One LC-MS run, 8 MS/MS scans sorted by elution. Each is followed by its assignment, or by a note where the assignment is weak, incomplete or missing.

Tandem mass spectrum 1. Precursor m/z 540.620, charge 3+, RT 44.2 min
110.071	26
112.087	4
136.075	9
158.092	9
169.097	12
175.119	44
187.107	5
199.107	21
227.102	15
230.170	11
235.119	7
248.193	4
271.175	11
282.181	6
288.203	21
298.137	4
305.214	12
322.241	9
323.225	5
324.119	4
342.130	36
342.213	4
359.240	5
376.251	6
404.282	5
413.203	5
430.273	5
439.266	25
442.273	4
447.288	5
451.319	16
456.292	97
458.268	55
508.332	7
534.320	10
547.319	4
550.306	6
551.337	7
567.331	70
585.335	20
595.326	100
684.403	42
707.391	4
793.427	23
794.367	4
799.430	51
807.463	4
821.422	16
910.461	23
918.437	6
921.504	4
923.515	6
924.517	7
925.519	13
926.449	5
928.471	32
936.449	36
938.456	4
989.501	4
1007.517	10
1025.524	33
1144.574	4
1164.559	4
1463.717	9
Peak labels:
| m/z | ion |
|---|---|
| 175.119 | y1+ |
| 288.203 | y2+ |
| 359.240 | y3+ |
| 456.292 | y4+ |
| 585.335 | y5+ |
| 684.403 | y6+ |
| 799.430 | y7+ |
| 928.471 | y8+ |
| 1025.524 | y9+ |
| 458.268 | b1+ |
| 595.326 | b2+ |
| 821.422 | b4+ |
| 936.449 | b5+ |
| 1164.559 | b7+ |
| 158.092 | y1-NH3+ |
| 271.175 | y2-NH3+ |
| 342.213 | y3-NH3+ |
| 439.266 | y4-NH3+ |
| 910.461 | y8-H2O+ |
| 1007.517 | y9-H2O+ |
| 1144.574 | y10-H2O+ |
| 918.437 | b5-H2O+ |
| 430.273 | a1+ |
| 567.331 | a2+ |
| 793.427 | a4+ |
| 169.097 | internal PA |
| 199.107 | internal PE-CO |
| 227.102 | internal PE |
| 235.119 | internal HP |
| 282.181 | internal PAL |
| 298.137 | internal EPA |
| 324.119 | internal PED-H2O |
| 342.130 | internal PED |
| 110.071 | H immonium |
| 112.087 | R-NH3 immonium |
| 305.214 | tag ion |
Matches:
1. [TMTpro]-H[Oxidation]HPEDVEPALR (75%)
2. something else (25%)

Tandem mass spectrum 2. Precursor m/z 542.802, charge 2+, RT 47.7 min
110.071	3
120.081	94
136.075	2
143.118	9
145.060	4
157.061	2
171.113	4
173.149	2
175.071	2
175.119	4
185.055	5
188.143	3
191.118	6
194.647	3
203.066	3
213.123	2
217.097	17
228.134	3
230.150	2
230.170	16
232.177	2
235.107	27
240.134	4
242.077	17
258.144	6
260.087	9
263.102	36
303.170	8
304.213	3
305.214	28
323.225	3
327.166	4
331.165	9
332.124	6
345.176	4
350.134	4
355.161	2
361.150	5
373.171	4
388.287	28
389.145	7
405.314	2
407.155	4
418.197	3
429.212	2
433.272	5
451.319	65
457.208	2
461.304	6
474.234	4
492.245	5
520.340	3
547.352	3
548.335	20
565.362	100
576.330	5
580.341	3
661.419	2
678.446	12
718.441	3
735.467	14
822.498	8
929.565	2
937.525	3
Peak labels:
| m/z | ion |
|---|---|
| 451.319 | y1+ |
| 565.362 | y2+ |
| 678.446 | y3+ |
| 735.467 | y4+ |
| 822.498 | y5+ |
| 937.525 | y6+ |
| 263.102 | b2+ |
| 350.134 | b3+ |
| 407.155 | b4+ |
| 547.352 | y2-H2O+ |
| 548.335 | y2-NH3+ |
| 661.419 | y3-NH3+ |
| 718.441 | y4-NH3+ |
| 332.124 | b3-H2O+ |
| 389.145 | b4-H2O+ |
| 235.107 | a2+ |
| 143.118 | internal GL-CO |
| 145.060 | internal SG |
| 171.113 | internal GL |
| 175.071 | internal DS-CO |
| 185.055 | internal DS-H2O |
| 203.066 | internal DS |
| 228.134 | internal LN |
| 240.134 | internal SGL-H2O |
| 242.077 | internal DSG-H2O |
| 258.144 | internal SGL |
| 260.087 | internal DSG |
| 373.171 | internal DSGL |
| 120.081 | F immonium |
| 305.214 | tag ion |
Matches:
1. FDSGLNK[TMTpro] (99%)
Taxon: Mus musculus
Stretches of unproven order: none

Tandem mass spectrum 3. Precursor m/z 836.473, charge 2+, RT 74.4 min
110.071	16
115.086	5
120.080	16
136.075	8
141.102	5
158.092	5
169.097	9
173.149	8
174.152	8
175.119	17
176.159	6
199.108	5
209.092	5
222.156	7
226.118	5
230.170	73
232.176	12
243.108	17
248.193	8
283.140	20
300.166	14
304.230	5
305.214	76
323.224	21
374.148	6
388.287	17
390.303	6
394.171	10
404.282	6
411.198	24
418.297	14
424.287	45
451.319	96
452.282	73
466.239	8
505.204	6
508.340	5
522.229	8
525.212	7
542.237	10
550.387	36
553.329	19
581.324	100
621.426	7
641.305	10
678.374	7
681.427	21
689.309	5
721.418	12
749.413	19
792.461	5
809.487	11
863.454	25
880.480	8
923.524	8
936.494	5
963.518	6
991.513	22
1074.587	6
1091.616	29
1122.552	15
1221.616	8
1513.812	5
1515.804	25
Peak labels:
| m/z | ion |
|---|---|
| 451.319 | y1+ |
| 550.387 | y2+ |
| 681.427 | y3+ |
| 809.487 | y4+ |
| 923.524 | y5+ |
| 1091.616 | y7+ |
| 452.282 | b1+ |
| 581.324 | b2+ |
| 678.374 | b3+ |
| 749.413 | b4+ |
| 863.454 | b5+ |
| 991.513 | b6+ |
| 1122.552 | b7+ |
| 1221.616 | b8+ |
| 792.461 | y4-NH3+ |
| 1074.587 | y7-NH3+ |
| 424.287 | a1+ |
| 553.329 | a2+ |
| 721.418 | a4+ |
| 963.518 | a6+ |
| 141.102 | internal PA-CO |
| 169.097 | internal PA |
| 243.108 | internal NQ |
| 283.140 | internal PAN |
| 374.148 | internal NQM |
| 411.198 | internal PANQ |
| 542.237 | internal PANQM |
| 641.305 | internal PANQMV |
| 120.080 | F immonium |
| 305.214 | tag ion |
Matches:
1. [TMTpro]-FEPANQMVK[TMTpro] (99%)
Stretches of unproven order: none

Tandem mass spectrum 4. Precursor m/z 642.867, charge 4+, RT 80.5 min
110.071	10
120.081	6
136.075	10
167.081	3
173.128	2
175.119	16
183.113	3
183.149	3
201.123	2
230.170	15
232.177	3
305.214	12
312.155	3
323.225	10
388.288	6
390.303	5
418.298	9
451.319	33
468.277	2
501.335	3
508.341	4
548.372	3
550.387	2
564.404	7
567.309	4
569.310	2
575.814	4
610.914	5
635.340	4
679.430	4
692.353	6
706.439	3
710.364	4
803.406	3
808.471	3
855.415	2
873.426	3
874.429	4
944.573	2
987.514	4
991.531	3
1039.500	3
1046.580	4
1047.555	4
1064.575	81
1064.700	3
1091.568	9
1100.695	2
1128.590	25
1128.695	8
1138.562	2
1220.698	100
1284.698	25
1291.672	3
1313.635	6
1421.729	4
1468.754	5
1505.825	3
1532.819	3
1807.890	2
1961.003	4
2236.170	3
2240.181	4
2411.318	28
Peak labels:
| m/z | ion |
|---|---|
| 451.319 | y1+ |
| 1468.754 | y10+ |
| 468.277 | b1+ |
| 1100.695 | b4+ |
| 136.075 | Y immonium |
| 305.214 | tag ion |
Matches:
1. [TMTpro]-YSLK[TMTpro]PNDQILAEDK[TMTpro] and a sodium ion in place of a proton (+21.982 Da), position not fixed by the fragments (25%)
2. something else (75%)

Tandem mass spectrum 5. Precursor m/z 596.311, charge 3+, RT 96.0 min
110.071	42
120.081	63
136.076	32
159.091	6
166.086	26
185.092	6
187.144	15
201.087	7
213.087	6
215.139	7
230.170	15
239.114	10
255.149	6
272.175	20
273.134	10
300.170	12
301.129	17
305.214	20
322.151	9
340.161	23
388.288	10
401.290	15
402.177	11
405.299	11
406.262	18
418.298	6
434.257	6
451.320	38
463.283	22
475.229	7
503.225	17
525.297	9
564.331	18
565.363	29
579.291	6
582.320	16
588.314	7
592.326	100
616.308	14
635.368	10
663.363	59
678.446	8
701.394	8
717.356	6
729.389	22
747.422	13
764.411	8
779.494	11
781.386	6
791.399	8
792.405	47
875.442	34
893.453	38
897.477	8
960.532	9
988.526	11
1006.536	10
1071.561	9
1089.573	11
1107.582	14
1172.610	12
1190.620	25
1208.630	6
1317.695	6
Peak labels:
| m/z | ion |
|---|---|
| 166.086 | y1+ |
| 579.291 | y4+ |
| 781.386 | y6+ |
| 406.262 | b1+ |
| 463.283 | b2+ |
| 592.326 | b3+ |
| 663.363 | b4+ |
| 792.405 | b5+ |
| 893.453 | b6+ |
| 1006.536 | b7+ |
| 1107.582 | b8+ |
| 1208.630 | b9+ |
| 875.442 | b6-H2O+ |
| 988.526 | b7-H2O+ |
| 1089.573 | b8-H2O+ |
| 1190.620 | b9-H2O+ |
| 564.331 | a3+ |
| 635.368 | a4+ |
| 764.411 | a5+ |
| 187.144 | internal TI-CO |
| 201.087 | internal EA |
| 215.139 | internal TI |
| 239.114 | internal TH |
| 273.134 | internal HY-CO |
| 301.129 | internal HY |
| 322.151 | internal TTH-H2O |
| 340.161 | internal TTH |
| 402.177 | internal THY |
| 503.225 | internal TTHY |
| 110.071 | H immonium |
| 120.081 | F immonium |
| 136.076 | Y immonium |
| 305.214 | tag ion |
Matches:
1. [TMTpro]-TGEAETITTHYLF (99%)
Stretches of unproven order: H10-L12

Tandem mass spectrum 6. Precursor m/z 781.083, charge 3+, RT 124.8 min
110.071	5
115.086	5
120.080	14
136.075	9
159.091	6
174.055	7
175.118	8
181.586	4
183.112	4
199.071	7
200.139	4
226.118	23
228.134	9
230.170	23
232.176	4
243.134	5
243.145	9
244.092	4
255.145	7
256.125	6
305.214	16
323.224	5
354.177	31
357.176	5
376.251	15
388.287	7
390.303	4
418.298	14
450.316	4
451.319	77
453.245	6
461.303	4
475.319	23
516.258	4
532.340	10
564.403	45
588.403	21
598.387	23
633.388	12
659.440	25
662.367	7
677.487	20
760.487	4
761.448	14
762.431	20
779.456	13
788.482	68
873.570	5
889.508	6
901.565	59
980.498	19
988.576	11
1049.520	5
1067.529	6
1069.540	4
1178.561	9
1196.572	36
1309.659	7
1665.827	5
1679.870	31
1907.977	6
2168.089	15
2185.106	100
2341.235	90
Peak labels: nothing assigned
Matches: unknown

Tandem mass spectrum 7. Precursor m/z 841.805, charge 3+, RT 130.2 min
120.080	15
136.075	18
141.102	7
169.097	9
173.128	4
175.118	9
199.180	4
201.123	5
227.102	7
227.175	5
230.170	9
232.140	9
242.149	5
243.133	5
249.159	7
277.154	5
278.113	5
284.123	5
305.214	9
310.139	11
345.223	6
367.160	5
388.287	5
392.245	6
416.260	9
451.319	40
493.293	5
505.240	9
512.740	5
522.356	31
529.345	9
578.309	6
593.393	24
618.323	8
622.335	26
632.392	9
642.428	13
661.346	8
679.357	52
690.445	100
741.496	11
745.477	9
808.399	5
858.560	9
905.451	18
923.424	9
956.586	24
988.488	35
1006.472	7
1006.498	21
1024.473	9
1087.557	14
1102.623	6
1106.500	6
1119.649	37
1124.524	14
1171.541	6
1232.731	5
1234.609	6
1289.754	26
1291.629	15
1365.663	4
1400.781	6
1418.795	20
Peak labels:
| m/z | ion |
|---|---|
| 451.319 | y1+ |
| 522.356 | y2+ |
| 593.393 | y3+ |
| 690.445 | y4+ |
| 277.154 | b2+ |
| 505.240 | b4+ |
| 618.323 | b5+ |
| 1124.524 | b9+ |
| 1365.663 | b12+ |
| 249.159 | a2+ |
| 242.149 | internal LGA |
| 120.080 | F immonium |
| 136.075 | Y immonium |
| 305.214 | tag ion |
Matches:
1. LYNNITFEELGALLEIPAAK[TMTpro] (90%)
Taxon: Mus musculus
Stretches of unproven order: L1-Y2, T6-E9, L10-A12, L13-I16

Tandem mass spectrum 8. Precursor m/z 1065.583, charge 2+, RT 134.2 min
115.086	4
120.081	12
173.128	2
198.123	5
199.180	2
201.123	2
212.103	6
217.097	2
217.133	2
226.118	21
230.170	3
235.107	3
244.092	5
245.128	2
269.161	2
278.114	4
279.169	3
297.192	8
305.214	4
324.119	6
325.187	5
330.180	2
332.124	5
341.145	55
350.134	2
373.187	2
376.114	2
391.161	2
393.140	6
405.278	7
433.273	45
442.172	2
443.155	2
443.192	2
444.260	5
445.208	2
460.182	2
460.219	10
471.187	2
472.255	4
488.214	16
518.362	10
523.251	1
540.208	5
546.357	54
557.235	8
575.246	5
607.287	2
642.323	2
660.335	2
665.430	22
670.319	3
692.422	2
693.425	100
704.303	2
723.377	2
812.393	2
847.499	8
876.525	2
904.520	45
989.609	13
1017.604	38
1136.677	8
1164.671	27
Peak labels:
| m/z | ion |
|---|---|
| 279.169 | y2+ |
| 433.273 | b1+ |
| 546.357 | b2+ |
| 693.425 | b3+ |
| 847.499 | b5+ |
| 904.520 | b6+ |
| 1017.604 | b7+ |
| 1164.671 | b8+ |
| 723.377 | y6-H2O+ |
| 405.278 | a1+ |
| 518.362 | a2+ |
| 665.430 | a3+ |
| 876.525 | a6+ |
| 989.609 | a7+ |
| 1136.677 | a8+ |
| 173.128 | internal SI-CO |
| 198.123 | internal PQ-CO |
| 201.123 | internal SI |
| 212.103 | internal PGG |
| 217.097 | internal FS-H2O |
| 217.133 | internal FP-CO |
| 226.118 | internal PQ |
| 235.107 | internal FS |
| 244.092 | internal QD |
| 245.128 | internal FP |
| 325.187 | internal PGGI |
| 332.124 | internal DFS-H2O |
| 341.145 | internal PQD |
| 350.134 | internal DFS |
| 373.187 | internal FPQ |
| 391.161 | internal QDF |
| 472.255 | internal PGGIF |
| 488.214 | internal FPQD |
| 575.246 | internal PQDFS |
| 120.081 | F immonium |
| 305.214 | tag ion |
Matches:
1. [TMTpro]-QLFPGGIFPQDFSILF (99%)
Stretches of unproven order: P4-G5, P9-I14, L15-F16

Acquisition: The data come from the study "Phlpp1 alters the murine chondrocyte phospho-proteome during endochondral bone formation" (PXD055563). The sample is from Mus musculus. Conditions of this sample: material: chondrocytes; extract: total protein (unenriched); fraction: 09. Digested with trypsin. The instrument used was Orbitrap Fusion Lumos.